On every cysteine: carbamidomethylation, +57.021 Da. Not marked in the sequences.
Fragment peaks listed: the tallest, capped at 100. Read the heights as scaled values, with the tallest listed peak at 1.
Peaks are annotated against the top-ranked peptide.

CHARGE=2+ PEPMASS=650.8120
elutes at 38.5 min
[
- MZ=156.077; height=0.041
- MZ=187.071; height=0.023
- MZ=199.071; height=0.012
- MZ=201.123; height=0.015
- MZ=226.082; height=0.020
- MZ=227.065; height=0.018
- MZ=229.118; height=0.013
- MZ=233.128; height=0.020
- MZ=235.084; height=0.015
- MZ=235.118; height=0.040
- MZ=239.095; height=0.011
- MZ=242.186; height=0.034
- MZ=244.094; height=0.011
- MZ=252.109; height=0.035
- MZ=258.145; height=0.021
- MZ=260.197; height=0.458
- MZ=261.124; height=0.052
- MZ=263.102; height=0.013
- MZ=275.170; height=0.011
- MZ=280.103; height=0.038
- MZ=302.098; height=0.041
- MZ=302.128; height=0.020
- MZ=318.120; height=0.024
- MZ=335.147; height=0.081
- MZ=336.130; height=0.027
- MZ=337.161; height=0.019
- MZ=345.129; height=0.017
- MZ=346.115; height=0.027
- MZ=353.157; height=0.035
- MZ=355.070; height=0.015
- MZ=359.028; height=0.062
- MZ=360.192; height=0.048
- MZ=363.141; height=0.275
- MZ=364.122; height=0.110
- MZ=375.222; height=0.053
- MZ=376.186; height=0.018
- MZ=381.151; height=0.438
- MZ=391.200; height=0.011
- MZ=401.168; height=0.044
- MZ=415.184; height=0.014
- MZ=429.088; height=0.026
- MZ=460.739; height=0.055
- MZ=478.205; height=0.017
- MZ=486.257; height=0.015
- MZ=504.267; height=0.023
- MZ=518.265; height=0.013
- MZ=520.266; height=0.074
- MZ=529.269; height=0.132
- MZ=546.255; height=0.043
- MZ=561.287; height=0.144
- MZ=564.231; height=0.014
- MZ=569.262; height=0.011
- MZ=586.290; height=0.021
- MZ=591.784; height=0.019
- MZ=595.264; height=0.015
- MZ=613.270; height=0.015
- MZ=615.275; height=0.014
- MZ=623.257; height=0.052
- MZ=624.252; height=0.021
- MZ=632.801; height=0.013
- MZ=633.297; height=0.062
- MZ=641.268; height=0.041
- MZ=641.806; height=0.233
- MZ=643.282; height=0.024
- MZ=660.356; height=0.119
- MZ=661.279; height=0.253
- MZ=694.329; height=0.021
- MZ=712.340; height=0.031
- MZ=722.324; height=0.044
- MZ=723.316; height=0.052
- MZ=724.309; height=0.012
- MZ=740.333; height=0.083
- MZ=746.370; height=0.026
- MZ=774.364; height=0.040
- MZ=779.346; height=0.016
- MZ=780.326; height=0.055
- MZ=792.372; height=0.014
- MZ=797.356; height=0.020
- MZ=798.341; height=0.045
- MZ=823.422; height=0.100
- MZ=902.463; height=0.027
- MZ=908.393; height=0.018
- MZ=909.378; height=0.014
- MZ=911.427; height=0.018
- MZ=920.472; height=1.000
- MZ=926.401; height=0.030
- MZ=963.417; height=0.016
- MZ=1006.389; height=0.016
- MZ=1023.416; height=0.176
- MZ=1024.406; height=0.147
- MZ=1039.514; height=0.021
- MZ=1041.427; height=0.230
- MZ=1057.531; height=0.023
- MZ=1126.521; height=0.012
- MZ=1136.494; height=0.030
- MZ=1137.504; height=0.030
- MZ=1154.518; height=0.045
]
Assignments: 920.47 y8, 260.20 y2, 381.15 b3, 363.14 b3-H2O, 661.28 int(PYVGED), 641.81 precursor-H2O^2, 1041.43 b9, 1023.42 b9-H2O, 1024.41 b9-NH3, 561.29 y5, 529.27 y9^2, 660.36 y6, 364.12 b3-NH3, 823.42 y7, 740.33 b6, 520.27 y9-H2O^2, 460.74 y8^2, 780.33 b7-NH3, 375.22 y3, 723.32 b6-NH3, 261.12 int(PY), 623.26 b5-H2O, 360.19 int(PYV), 1154.52 b10, 722.32 b6-H2O, 401.17 int(VGED), 546.26 int(PYVGE), 641.27 b5, 302.10 int(GED), 235.12 int(HP), 252.11 int(NH), 353.16 a3, 242.19 y2-H2O, 712.34 a6, 926.40 b8, 1137.50 b10-H2O 13C, 1136.49 b10-H2O, 902.46 y8-H2O, 1057.53 y9, 504.27 y4, 187.07 int(GE), 1039.51 y9-H2O, 586.29 y10^2, 233.13 int(PY-CO), 797.36 b7, 226.08 b2-H2O, 908.39 b8-H2O, 227.07 b2-NH3, 478.21 b4, 779.35 b7-H2O, 201.12 int(DI-CO), 613.27 a5, 486.26 y4-H2O, 909.38 b8-NH3, 415.18 int(GEDI), 229.12 int(DI), 1126.52 a10, 244.09 b2
ID: ENHPYVGEDIK, very high
Modifications: none
Elemental formula: C57H85N15O20
Theoretical neutral mass: 1299.6095 Da
Precursor error: -0.1 ppm
Bonds covered: 10 of 10
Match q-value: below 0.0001
From protein: Probable S-adenosylmethionine synthase (mat, O67275)
Residues: 190-200
Taxon: Aquifex aeolicus

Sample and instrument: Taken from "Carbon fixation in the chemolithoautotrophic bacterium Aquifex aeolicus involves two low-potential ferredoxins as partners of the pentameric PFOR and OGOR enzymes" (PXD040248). The biological source of the sample is Aquifex aeolicus. Conditions of this sample: strain: VF5; material: cells; medium: SME mineral medium with thiosulfate under H2/CO2; time: late exponential phase; extract: total protein extract (5% SDS), S-Trap digestion. Proteolysis: trypsin. Spectra were recorded on Q Exactive using HCD fragmentation.